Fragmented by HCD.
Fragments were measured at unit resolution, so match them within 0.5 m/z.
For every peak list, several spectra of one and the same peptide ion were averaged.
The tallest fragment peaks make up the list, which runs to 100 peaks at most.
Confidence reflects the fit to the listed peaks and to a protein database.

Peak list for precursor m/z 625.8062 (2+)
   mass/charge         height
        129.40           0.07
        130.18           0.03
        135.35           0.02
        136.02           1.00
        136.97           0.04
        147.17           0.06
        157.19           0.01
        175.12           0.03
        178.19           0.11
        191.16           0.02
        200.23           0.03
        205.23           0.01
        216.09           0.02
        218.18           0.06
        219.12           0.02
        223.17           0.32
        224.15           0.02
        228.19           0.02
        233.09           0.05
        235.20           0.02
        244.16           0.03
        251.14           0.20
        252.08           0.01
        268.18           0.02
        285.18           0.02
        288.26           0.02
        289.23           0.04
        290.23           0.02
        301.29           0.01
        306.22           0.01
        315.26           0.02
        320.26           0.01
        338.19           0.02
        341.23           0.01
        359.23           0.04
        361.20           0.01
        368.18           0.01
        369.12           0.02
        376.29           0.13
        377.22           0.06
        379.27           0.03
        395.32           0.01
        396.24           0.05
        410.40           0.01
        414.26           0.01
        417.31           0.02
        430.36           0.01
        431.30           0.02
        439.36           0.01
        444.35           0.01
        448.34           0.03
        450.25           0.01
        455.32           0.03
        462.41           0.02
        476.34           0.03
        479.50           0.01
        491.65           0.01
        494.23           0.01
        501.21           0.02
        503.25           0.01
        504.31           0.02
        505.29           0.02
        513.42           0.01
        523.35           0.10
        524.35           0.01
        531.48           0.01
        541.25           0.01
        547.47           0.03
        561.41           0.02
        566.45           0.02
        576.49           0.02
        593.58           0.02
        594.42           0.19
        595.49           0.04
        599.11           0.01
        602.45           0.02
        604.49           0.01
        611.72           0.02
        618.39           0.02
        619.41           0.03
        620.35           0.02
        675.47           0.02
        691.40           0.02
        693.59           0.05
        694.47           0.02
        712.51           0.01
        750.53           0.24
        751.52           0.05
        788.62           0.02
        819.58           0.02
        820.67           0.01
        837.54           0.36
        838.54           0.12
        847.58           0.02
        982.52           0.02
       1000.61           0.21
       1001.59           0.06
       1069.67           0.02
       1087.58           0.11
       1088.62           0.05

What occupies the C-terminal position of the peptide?
That is lysine (K).

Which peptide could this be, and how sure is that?
YSYSGVAFSAAK
Assignment confidence: 99%

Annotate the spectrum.
| m/z | ion |
|---|---|
| 147.17 | y1+ |
| 200.23 | y2-H2O+ |
| 218.18 | y2+ |
| 223.17 | a2+ |
| 233.09 | b2-H2O+ |
| 251.14 | b2+ |
| 289.23 | y3+ |
| 359.23 | y4-NH3+ |
| 376.29 | y4+ |
| 396.24 | b3-H2O+ |
| 523.35 | y5+ |
| 524.35 | y5+ isotope |
| 594.42 | y6+ |
| 595.49 | y6+ isotope |
| 693.59 | y7+ |
| 694.47 | y7+ isotope |
| 750.53 | y8+ |
| 751.52 | y8+ isotope |
| 819.58 | y9-H2O+ |
| 820.67 | y9-H2O+ isotope |
| 837.54 | y9+ |
| 838.54 | y9+ isotope |
| 1000.61 | y10+ |
| 1001.59 | y10+ isotope |
| 1069.67 | y11-H2O+ |
| 1087.58 | y11+ |
| 1088.62 | y11+ isotope |

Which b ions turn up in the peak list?
b2.

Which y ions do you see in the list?
y1, y2, y3, y4, y5, y6, y7, y8, y9, y10 and y11.

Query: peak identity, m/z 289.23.
What appears at m/z 289.23 is y3+, namely the last 3 residues (AAK), charge 1+.